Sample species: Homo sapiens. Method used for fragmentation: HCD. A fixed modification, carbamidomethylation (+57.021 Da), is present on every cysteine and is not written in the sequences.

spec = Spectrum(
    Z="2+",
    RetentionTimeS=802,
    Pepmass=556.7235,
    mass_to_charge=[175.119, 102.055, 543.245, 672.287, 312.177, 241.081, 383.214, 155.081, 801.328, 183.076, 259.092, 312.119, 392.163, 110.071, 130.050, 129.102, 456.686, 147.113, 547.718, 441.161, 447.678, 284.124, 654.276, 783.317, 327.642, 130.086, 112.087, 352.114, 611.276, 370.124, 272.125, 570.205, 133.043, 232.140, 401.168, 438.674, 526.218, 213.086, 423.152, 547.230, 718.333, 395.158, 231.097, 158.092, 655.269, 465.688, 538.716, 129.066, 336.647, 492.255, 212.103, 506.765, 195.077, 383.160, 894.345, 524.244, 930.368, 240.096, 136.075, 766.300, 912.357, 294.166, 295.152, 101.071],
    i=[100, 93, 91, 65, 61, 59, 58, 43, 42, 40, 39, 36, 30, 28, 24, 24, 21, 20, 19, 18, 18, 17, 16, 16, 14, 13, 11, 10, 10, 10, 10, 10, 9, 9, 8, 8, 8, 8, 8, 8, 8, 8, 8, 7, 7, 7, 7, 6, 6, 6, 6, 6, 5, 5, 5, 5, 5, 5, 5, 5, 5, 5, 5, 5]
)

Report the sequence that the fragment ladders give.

Since the precursor at m/z 556.7235 has charge 2+, its neutral mass is 1111.432 Da.

y series from the C-terminal end, starting value H2O + H+ (19.018):
y1 175.119: +156.101 = R
y2 312.177: +137.058 = H
y3 383.214: +71.037 = A
y4 543.245: +160.031 = C(+57.02)
y5 672.287: +129.042 = E
y6 801.328: +129.041 = E
y7 930.368: +129.040 = E
From the last y ion to the whole peptide (MH+): 182.07 = residues not identified by this step

b series, N-terminal residue first, counted from a proton (1.007):
b ion 183.076: +182.069 = residues not identified by this step
b ion 312.119: +129.043 = E
b ion 441.161: +129.042 = E
b ion 570.205: +129.044 = E

Partial sequence: (182.069 Da)EEECAHR.

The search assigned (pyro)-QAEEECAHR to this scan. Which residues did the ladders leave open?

The gap of 182.069 is (pyro)-QA, calculated 182.069.
Its calculated mass is 1111.435 Da, and the precursor gives 1111.432.

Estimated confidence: 99%
Identified fragments:
| m/z | ion |
|---|---|
| 101.071 | imm Q |
| 102.055 | imm E |
| 110.071 | imm H |
| 112.087 | imm R-NH3 |
| 133.043 | imm C(cam) |
| 155.081 | a2 |
| 158.092 | y1-NH3 |
| 175.119 | y1 |
| 183.076 | b2 |
| 231.097 | internal EE-CO |
| 241.081 | internal EE-H2O |
| 259.092 | internal EE |
| 272.125 | y4 2+ |
| 284.124 | a3 |
| 294.166 | y2-H2O |
| 295.152 | y2-NH3 |
| 312.119 | b3 |
| 312.177 | y2 |
| 327.642 | y5-H2O 2+ |
| 336.647 | y5 2+ |
| 383.214 | y3 |
| 392.163 | y6-H2O 2+ |
| 401.168 | y6 2+ |
| 423.152 | b4-H2O |
| 441.161 | b4 |
| 456.686 | y7-H2O 2+ |
| 465.688 | y7 2+ |
| 526.218 | y4-NH3 |
| 543.245 | y4 |
| 547.718 | prec-H2O 2+ |
| 570.205 | b5 |
| 654.276 | y5-H2O |
| 672.287 | y5 |
| 783.317 | y6-H2O |
| 801.328 | y6 |
| 912.357 | y7-H2O |
| 930.368 | y7 |